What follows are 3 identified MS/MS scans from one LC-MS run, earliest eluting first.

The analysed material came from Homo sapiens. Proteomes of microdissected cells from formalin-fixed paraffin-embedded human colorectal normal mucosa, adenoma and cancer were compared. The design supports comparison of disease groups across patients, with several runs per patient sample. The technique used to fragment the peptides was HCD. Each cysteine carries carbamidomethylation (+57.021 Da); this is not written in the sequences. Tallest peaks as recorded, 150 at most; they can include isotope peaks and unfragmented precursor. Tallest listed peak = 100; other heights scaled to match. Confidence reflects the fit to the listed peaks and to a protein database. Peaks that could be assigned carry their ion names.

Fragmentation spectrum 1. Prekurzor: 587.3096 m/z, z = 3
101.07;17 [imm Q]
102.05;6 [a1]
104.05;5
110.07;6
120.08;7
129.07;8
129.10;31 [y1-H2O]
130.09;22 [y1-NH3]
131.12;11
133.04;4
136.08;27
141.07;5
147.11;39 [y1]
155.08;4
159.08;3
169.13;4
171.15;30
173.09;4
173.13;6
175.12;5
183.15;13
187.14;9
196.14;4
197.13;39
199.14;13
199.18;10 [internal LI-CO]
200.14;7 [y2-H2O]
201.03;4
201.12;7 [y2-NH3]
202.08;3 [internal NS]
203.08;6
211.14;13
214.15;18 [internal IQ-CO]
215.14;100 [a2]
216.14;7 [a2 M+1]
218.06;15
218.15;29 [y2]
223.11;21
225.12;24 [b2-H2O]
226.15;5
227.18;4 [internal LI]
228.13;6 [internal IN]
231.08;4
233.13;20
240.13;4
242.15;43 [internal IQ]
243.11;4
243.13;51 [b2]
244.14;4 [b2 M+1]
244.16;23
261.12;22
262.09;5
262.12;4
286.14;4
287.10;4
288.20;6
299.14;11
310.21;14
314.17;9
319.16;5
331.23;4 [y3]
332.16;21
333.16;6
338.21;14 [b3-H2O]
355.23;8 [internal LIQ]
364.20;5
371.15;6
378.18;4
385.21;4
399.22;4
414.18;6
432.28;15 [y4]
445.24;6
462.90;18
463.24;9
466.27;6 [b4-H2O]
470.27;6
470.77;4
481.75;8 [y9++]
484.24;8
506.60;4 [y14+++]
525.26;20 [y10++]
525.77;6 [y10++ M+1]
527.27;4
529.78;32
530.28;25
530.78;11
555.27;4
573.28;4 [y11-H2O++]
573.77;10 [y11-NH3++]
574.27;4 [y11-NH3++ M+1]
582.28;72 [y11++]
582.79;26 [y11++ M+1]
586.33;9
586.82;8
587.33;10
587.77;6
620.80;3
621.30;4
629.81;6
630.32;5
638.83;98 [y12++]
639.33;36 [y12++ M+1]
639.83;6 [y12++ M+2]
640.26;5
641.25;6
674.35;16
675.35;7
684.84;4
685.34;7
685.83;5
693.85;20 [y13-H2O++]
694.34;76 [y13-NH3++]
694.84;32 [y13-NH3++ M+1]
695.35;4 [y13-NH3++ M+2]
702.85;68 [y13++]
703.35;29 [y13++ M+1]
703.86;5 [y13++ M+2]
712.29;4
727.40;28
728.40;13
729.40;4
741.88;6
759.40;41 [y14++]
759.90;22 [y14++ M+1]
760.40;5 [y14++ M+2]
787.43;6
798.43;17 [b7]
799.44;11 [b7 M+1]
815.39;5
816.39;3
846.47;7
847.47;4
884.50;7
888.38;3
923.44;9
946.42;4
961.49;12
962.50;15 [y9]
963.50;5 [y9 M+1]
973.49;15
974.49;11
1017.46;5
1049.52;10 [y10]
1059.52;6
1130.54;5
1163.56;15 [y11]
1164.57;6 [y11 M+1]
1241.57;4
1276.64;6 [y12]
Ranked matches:
- ELIQINSGSDRDTLAK, 99%
Error: -2.4 ppm | Species: Homo sapiens | Observed mass: 1758.907 Da
Apparently also in the isolation window: IPYAPSGEIPK, charge 2, m/z 586.32; its peaks: b2 at 211.14; y2 at 244.16; b4 at 445.24; y7 at 727.40; b8 at 815.39; y9 at 961.49

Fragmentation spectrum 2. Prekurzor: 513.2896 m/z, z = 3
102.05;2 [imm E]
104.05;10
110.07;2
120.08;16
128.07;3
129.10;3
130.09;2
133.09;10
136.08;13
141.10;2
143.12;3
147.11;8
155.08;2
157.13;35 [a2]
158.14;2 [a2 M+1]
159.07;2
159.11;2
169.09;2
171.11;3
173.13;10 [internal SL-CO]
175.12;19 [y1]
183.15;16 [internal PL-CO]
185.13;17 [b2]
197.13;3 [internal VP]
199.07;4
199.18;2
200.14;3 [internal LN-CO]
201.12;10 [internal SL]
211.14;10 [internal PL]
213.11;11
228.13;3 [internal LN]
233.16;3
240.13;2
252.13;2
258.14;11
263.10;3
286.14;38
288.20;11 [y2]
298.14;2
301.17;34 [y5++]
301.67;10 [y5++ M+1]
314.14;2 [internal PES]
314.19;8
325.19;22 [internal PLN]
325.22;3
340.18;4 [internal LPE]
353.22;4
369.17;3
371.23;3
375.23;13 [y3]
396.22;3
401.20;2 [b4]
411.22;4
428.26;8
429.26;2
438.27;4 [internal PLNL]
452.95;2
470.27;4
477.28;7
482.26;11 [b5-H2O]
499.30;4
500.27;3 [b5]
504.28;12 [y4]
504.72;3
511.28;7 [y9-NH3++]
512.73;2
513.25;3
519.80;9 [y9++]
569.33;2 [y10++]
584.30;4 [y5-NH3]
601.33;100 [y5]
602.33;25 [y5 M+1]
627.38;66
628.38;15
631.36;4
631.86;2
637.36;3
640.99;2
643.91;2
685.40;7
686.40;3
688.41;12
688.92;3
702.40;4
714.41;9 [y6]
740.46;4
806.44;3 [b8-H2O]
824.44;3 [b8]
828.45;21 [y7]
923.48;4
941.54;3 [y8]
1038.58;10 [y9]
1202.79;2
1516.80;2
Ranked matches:
- ALESVPLNLPESLR, 99%
Error: -2.7 ppm | Species: Homo sapiens | Observed mass: 1536.847 Da

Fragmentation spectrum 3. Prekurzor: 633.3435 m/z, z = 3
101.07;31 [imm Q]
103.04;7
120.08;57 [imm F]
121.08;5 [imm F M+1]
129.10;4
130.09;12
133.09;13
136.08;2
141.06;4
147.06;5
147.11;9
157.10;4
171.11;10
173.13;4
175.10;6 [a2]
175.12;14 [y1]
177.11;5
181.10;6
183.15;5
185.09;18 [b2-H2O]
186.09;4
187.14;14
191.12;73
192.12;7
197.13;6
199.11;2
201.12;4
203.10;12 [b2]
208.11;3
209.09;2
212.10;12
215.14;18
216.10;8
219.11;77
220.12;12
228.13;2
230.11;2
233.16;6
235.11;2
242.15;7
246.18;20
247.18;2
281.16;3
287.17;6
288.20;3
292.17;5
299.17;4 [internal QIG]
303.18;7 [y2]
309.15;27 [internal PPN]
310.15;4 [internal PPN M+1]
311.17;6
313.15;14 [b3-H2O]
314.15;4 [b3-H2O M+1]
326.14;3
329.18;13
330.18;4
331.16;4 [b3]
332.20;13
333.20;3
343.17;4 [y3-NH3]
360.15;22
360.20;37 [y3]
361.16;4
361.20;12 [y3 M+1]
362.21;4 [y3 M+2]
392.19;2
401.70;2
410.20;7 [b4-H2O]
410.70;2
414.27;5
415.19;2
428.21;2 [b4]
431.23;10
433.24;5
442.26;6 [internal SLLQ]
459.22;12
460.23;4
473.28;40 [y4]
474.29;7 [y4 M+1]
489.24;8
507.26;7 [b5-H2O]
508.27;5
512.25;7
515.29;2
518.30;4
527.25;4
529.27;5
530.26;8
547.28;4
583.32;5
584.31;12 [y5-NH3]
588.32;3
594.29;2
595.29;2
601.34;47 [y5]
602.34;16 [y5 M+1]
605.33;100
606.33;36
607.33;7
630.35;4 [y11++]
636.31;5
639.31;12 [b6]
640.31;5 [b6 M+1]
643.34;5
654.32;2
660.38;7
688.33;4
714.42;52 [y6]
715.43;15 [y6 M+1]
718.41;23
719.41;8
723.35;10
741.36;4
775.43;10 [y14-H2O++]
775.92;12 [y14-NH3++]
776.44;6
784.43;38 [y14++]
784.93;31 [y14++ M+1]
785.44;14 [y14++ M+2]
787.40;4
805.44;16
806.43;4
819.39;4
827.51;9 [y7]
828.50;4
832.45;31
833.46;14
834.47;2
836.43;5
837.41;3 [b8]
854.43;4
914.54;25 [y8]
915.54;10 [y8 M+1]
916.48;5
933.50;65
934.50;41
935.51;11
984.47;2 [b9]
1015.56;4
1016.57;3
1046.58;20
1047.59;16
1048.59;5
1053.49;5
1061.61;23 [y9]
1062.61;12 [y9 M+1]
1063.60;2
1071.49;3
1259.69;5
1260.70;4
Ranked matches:
- TTQPPNPTFSLLQIGQR, 99%
Error: +1.5 ppm | Species: Homo sapiens | Observed mass: 1897.009 Da